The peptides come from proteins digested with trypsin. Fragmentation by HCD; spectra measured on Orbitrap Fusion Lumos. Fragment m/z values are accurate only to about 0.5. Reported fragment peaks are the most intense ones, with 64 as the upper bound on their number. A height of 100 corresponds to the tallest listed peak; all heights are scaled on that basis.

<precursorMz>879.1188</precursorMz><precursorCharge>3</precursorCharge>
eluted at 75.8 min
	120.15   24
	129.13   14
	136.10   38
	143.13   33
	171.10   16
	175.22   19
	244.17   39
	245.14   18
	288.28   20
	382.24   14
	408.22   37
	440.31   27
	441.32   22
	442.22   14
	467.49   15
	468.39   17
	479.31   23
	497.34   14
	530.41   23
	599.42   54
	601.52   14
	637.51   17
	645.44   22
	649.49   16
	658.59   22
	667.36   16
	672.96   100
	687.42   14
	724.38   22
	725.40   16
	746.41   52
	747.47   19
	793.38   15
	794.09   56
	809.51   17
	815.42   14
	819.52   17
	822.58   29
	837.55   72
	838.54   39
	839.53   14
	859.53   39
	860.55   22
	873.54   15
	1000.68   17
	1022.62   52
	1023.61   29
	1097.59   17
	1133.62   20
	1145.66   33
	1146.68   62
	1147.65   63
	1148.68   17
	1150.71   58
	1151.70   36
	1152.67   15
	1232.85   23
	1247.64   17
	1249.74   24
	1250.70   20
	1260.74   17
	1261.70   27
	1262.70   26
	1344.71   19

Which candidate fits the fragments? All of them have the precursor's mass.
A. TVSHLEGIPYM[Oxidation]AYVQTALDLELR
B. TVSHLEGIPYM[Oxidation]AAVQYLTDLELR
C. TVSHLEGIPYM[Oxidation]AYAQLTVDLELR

Option: B; peptide: TVSHLEGIPYM[Oxidation]AAVQYLTDLELR. Number of matched b and y ions: 10 for A, 15 for B and 12 for C.

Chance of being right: 99%
Marked peaks:
136.10	Imm-Y
175.22	y1
288.28	y2
530.41	y4
645.44	y5
649.49	b12-H2O 2+ or b6-H2O
658.59	b12 2+
667.36	b6
687.42	y12-H2O 2+
724.38	b7
746.41	y6
747.47	y6 isotope
809.51	a8
819.52	b8-H2O
837.55	b8
838.54	b8 isotope
859.53	y7
860.55	y7 isotope
873.54	p-H2O 3+
1022.62	y8
1023.61	y8 isotope
1097.59	b10
1133.62	y9-NH3
1150.71	y9
1151.70	y9 isotope
1249.74	y10
1250.70	y10 isotope